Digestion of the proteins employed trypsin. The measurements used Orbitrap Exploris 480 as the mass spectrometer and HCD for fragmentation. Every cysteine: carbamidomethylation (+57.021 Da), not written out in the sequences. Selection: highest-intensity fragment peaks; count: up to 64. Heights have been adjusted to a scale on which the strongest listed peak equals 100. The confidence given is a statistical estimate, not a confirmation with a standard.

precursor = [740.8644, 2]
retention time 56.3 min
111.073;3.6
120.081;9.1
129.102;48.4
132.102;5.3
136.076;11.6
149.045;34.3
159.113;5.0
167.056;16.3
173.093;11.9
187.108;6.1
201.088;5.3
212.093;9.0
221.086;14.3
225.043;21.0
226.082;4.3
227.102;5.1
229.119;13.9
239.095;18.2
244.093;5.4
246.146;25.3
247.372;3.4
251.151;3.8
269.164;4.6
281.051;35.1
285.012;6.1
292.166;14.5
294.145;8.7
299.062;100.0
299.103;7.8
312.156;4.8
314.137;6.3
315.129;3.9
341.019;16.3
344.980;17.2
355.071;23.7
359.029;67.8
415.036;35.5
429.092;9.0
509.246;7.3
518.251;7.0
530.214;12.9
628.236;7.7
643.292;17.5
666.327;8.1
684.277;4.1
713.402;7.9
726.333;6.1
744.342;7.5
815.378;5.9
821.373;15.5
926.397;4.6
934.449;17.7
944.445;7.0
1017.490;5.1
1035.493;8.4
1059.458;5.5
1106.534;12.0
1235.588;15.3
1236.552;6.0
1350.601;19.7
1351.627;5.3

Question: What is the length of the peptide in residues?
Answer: The peptide has 13 residues.

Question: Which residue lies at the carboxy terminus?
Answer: L/I, leucine or isoleucine.

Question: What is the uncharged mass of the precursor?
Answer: First m/z − 1.00728, then × 2: 1479.714 Da.

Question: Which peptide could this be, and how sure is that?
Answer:
#1 YKPESSEITAENI - 0.99

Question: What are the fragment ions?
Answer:
y1	132.102
immonium Y	136.076
y2-NH3	229.119
y2	246.146
b2	292.166
b9-H2O++	509.246
b9++	518.251
b7	821.373
b8	934.449
b9-H2O	1017.490
b9	1035.493
b10	1106.534
b11	1235.588

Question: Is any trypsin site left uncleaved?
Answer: Count: 0.

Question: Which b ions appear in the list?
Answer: b2, b7, b8, b9, b10 and b11.